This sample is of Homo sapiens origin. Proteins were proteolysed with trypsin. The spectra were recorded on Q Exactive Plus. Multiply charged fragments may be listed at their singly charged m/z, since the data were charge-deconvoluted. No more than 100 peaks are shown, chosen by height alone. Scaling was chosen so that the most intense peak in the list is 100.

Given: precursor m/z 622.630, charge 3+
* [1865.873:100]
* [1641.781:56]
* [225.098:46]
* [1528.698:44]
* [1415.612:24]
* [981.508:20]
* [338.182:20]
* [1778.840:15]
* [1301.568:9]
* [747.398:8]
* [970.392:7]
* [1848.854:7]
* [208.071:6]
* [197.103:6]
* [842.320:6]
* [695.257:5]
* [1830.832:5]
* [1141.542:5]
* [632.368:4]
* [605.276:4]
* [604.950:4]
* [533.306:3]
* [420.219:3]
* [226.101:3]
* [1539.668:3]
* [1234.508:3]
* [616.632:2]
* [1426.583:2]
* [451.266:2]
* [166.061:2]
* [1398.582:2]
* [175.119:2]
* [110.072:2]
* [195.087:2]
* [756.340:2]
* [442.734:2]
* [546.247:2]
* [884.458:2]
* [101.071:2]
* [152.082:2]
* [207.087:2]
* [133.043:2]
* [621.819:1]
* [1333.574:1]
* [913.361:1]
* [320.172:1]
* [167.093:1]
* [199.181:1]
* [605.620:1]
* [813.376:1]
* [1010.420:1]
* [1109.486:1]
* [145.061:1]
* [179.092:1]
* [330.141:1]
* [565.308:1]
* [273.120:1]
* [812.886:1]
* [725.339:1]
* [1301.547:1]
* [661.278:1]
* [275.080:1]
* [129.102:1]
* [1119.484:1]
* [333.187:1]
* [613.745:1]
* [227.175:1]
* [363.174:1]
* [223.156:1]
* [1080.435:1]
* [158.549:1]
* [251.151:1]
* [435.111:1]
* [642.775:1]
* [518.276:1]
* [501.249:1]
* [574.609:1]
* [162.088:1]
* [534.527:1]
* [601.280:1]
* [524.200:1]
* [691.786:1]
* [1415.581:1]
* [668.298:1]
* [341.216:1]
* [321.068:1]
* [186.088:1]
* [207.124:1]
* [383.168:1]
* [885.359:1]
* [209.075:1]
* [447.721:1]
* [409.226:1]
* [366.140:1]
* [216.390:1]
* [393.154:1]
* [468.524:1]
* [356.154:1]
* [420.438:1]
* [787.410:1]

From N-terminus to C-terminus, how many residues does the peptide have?
It contains 16 residues.

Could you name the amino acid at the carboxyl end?
Arginine, R.

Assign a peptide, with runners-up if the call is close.
* SHLLNC(cam)C(cam)PHDVLSGTR (99%)

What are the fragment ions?
175.119,y1
333.187,y3
420.219,y4
533.306,y5
632.368,y6
747.398,y7
884.458,y8
442.734,y8++
981.508,y9
1141.542,y10
1301.568,y11
1415.612,y12
1528.698,y13
1641.781,y14
1778.840,y15
225.098,b2
338.182,b3
451.266,b4
565.308,b5
725.339,b6
363.174,b6++
1119.484,b9
1234.508,b10
1333.574,b11
642.775,y11-NH3++
1398.582,y12-NH3
756.340,y13-NH3++
812.886,y14-NH3++
207.087,b2-H2O
320.172,b3-H2O
197.103,a2
616.632,precursor-H2O+++
1865.873,precursor
145.061,int(SG)
199.181,int(LL-CO)
223.156,int(HL-CO)
227.175,int(LL)
251.151,int(HL)
275.080,int(NC(cam))
321.068,int(C(cam)C(cam))
341.216,int(LLN)
435.111,int(NC(cam)C(cam))
501.249,int(LLNC(cam))
110.072,immonium H
133.043,immonium C(cam)
226.101,b2 isotope

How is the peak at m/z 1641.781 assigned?
The ion y14 gives the peak at m/z 1641.781; it corresponds to the last 14 residues (LLNCCPHDVLSGTR), charge 1+.

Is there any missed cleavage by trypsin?
No site was missed.